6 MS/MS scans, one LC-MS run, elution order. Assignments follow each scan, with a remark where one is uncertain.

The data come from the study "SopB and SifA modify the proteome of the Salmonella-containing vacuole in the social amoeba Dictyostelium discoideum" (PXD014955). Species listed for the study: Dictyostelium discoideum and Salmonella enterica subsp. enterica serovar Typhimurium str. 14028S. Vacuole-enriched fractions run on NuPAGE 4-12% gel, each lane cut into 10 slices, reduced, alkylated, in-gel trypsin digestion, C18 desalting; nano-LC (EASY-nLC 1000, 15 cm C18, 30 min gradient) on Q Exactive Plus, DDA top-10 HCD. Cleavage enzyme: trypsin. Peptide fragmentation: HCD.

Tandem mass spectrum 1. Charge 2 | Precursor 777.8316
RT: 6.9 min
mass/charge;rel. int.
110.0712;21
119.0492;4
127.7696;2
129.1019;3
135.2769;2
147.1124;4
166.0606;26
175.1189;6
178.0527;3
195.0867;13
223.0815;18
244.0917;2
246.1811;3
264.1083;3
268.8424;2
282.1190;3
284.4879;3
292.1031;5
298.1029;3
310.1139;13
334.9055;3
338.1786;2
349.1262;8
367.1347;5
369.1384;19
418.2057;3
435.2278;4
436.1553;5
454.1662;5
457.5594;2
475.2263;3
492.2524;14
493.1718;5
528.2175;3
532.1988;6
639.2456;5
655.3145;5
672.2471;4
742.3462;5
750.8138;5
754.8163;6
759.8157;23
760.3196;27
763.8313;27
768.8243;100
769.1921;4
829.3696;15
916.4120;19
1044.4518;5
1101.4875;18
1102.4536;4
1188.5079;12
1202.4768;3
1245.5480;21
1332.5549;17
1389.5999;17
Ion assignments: 175.1189 is y1 +R; 338.1786 is y2 +Y; 435.2278 is y3 +P; 492.2524 is y4 +G; 655.3145 is y5 +Y; 742.3462 is y6 +S; 829.3696 is y7 +S; 916.4120 is y8 +S; 1044.4518 is y9 +Q; 1101.4875 is y10 +G; 1188.5079 is y11 +S; 1245.5480 is y12 +G; 1332.5549 is y13 +S; 1389.5999 is y14 +G; 166.0606 is b1 +[+27.9949]-H; 223.0815 is b2 +G; 310.1139 is b3 +S; 367.1347 is b4 +G; 454.1662 is b5 +S; 639.2456 is b7 +GQ; 532.1988 is b11++; 418.2057 is y3-NH3; 475.2263 is y4-NH3; 292.1031 is b3-H2O; 349.1262 is b4-H2O; 436.1553 is b5-H2O; 493.1718 is b6-H2O; 195.0867 is a2; 282.1190 is a3; 768.8243 is parent-H2O++; 110.0712 is imm H
Top hit: [+27.9949]-HGSGSGQSSSYGPYR [highly likely, 90%]
Mass error: -0.5 ppm | Backbone bonds with an ion: 14 of 14

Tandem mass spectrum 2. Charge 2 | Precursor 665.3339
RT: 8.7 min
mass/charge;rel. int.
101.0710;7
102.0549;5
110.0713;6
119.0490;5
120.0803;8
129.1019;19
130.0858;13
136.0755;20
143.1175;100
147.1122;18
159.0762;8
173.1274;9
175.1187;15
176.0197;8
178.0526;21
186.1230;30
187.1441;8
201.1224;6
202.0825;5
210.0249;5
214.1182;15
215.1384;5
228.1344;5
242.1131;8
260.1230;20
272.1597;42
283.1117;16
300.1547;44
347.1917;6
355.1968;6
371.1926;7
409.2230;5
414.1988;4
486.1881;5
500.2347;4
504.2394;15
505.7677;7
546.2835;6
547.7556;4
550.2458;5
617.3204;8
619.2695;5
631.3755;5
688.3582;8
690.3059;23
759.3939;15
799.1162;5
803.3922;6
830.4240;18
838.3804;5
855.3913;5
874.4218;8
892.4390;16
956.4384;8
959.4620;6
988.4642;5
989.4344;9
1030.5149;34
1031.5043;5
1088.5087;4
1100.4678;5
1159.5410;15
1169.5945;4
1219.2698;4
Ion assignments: 147.1122 is y1 +K; 347.1917 is y3 +AE; 546.2835 is y5 +AQ; 617.3204 is y6 +A; 688.3582 is y7 +A; 759.3939 is y8 +A; 830.4240 is y9 +A; 959.4620 is y10 +E; 1030.5149 is y11 +A; 1159.5410 is y12 +E; 300.1547 is b2 +[+57.0215]-LE; 371.1926 is b3 +A; 500.2347 is b4 +E; 129.1019 is y1-H2O; 130.0858 is y1-NH3; 143.1175 is a1; 272.1597 is a2; 214.1182 is int(AAA); 101.0710 is imm Q; 102.0549 is imm E
Top hit: [+57.0215]-LEAEAAAAAQAEK [about even, 60%] / LE[+57.0215]AEAAAAAQAEK [less likely, 25%] / none of these [less likely, 15%]
These differ only in where the modification sits.

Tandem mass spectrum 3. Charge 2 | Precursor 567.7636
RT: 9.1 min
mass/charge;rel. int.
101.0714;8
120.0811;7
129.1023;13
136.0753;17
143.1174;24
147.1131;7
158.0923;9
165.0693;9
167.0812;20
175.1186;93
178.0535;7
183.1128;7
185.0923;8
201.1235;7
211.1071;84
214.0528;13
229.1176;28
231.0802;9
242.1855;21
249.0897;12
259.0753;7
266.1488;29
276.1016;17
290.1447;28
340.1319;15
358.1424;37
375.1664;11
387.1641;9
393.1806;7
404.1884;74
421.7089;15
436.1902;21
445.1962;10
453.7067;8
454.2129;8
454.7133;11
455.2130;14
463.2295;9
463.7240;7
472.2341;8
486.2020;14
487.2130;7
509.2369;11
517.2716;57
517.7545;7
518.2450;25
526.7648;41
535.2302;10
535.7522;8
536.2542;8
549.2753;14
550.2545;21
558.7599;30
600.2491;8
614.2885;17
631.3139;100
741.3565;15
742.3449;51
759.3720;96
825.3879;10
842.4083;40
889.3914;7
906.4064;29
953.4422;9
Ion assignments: 175.1186 is y1 +R; 290.1447 is y2 +D; 404.1884 is y3 +N; 517.2716 is y4 +L; 631.3139 is y5 +N; 759.3720 is y6 +Q; 906.4064 is y7 +M[+15.9949]; 453.7067 is y7++; 229.1176 is b2 +[+27.9949]-VT; 158.0923 is y1-NH3; 387.1641 is y3-NH3; 614.2885 is y5-NH3; 741.3565 is y6-H2O; 742.3449 is y6-NH3; 842.4083 is y7-CH4SO; 421.7089 is y7-CH4SO++; 445.1962 is y7-NH3++; 211.1071 is b2-H2O; 358.1424 is b3-H2O; 486.2020 is b4-H2O; 201.1235 is a2; 558.7599 is parent-H2O++; 231.0802 is int(TM[+15.9949]-H2O); 249.0897 is int(TM[+15.9949]); 276.1016 is int(M[+15.9949]Q); 101.0714 is imm Q; 454.2129 is y7++ 13C
Top hit: [+27.9949]-VTM[+15.9949]QNLNDR [highly likely, 90%]
Mass error: -0.8 ppm | Backbone bonds with an ion: 7 of 8

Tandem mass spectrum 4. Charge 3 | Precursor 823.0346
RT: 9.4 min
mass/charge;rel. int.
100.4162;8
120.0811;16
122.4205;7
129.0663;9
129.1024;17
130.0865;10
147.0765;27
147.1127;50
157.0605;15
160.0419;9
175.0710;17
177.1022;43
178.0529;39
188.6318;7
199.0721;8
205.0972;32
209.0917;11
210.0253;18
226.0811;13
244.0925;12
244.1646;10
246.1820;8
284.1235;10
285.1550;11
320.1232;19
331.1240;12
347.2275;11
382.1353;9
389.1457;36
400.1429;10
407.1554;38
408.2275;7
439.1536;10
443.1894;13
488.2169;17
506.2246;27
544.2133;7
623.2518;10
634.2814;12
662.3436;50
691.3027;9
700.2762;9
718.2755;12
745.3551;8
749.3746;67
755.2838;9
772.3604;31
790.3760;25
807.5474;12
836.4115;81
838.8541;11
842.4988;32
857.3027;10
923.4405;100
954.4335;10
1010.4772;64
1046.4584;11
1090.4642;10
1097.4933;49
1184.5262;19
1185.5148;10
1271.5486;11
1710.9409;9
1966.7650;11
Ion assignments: 147.1127 is y1 +K; 246.1820 is y2 +V; 347.2275 is y3 +T; 662.3436 is y6 +SNN; 749.3746 is y7 +S; 836.4115 is y8 +S; 923.4405 is y9 +S; 1010.4772 is y10 +S; 1097.4933 is y11 +S; 1184.5262 is y12 +S; 1271.5486 is y13 +S; 838.8541 is y18++; 205.0972 is b2 +GF; 320.1232 is b3 +D; 407.1554 is b4 +S; 506.2246 is b5 +V; 634.2814 is b6 +Q; 691.3027 is b7 +G; 790.3760 is b8 +V; 129.1024 is y1-H2O; 130.0865 is y1-NH3; 389.1457 is b4-H2O; 488.2169 is b5-H2O; 772.3604 is b8-H2O; 1090.4642 is b12-H2O; 177.1022 is a2; 147.0765 is int(SS-CO); 157.0605 is int(SS-H2O); 175.0710 is int(SS); 285.1550 is int(VQG); 120.0811 is imm F
Top hit: GFDSVQGVGSSSSSSSSSSSSNNTVK isolated at M+1 [almost certain, 99%]
Backbone bonds with an ion: 18 of 25

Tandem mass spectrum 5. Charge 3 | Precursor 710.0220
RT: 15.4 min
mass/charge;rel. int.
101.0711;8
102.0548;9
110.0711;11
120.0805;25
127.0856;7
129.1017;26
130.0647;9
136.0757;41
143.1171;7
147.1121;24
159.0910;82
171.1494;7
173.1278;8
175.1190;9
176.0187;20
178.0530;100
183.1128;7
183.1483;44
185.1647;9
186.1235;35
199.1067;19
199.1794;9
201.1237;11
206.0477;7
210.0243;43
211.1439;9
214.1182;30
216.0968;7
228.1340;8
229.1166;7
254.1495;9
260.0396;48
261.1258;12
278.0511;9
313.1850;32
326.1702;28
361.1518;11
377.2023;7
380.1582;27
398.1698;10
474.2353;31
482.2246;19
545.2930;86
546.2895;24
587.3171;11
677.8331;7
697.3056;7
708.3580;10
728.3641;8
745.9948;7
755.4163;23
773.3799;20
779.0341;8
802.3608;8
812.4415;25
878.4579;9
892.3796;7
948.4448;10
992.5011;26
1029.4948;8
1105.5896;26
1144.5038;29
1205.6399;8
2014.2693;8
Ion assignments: 147.1121 is y1 +K; 377.2023 is y3 +TE; 545.2930 is y5 +PA; 755.4163 is y7 +PI; 812.4415 is y8 +G; 1029.4948 is y10 +GC[+57.0215]; 677.8331 is y13++ +PID; 261.1258 is b2 +IM[+15.9949]; 474.2353 is b4 +NV; 587.3171 is b5 +I; 773.3799 is b7 +GE; 129.1017 is y1-H2O; 130.0647 is y2-NH3++; 326.1702 is int(PID); 361.1518 is int(M[+15.9949]NV); 102.0548 is imm E
Top hit: IM[+15.9949]NVIGEPIDGC[+57.0215]GPIPATEK isolated at M+1 [almost certain, 99%]
Backbone bonds with an ion: 10 of 19

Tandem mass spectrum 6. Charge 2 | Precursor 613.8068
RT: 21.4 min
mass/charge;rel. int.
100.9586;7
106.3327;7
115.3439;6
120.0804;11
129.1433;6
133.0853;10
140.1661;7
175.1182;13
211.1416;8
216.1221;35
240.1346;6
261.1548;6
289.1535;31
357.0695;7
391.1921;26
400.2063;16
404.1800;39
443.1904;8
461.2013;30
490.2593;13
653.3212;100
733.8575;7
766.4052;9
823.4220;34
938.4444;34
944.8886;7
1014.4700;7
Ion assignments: 175.1182 is y1 +R; 391.1921 is y3 +SE; 490.2593 is y4 +V; 653.3212 is y5 +Y; 766.4052 is y6 +I; 823.4220 is y7 +G; 938.4444 is y8 +D; 289.1535 is b2 +[+27.9949]-FL; 404.1800 is b3 +D; 461.2013 is b4 +G; 443.1904 is b4-H2O; 120.0804 is imm F
Top hit: [+27.9949]-FLDGIYVSER [highly likely, 90%]
Mass error: +0.9 ppm | Backbone bonds with an ion: 7 of 9